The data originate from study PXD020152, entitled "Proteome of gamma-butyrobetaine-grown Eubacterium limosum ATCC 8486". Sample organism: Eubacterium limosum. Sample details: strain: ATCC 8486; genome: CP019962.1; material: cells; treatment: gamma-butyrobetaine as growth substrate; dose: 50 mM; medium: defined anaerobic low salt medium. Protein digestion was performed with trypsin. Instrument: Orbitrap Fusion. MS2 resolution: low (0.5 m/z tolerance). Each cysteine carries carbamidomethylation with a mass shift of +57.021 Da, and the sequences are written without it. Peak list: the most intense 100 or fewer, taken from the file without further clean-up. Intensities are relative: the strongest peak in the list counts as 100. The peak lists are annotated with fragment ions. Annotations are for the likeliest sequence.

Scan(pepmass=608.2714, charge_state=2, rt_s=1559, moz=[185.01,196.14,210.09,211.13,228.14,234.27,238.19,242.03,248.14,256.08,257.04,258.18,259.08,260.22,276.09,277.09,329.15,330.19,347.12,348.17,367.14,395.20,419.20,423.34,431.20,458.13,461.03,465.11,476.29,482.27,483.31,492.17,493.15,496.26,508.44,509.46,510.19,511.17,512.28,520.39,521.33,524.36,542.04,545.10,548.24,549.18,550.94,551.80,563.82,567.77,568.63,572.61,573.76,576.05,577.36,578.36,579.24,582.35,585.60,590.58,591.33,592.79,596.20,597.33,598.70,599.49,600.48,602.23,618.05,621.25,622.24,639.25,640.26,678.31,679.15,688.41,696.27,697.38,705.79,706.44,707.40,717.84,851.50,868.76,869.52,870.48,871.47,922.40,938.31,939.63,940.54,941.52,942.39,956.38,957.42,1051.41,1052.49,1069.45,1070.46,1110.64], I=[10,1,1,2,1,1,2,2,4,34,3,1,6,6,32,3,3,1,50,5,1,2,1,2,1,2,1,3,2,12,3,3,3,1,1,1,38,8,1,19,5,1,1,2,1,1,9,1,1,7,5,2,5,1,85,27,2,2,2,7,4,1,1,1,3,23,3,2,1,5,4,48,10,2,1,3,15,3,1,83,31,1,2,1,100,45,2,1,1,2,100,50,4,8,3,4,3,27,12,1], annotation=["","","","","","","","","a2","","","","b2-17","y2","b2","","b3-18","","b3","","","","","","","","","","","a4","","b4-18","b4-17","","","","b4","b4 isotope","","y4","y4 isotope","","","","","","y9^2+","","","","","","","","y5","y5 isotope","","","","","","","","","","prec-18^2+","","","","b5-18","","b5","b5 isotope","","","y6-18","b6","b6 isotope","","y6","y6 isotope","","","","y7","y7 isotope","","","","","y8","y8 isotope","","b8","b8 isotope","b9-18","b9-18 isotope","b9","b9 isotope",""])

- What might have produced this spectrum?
  * DCAYEGPYLK: 0.99

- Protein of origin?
  Methanol--corrinoid methyltransferase (B2M23_16850, A0AAC9QWL9), residues 267 to 276; number of other genes with the same peptide: 3.

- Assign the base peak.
  Ion y8 is the peak at m/z 940.54: the last 8 residues (AYEGPYLK), charge 1+.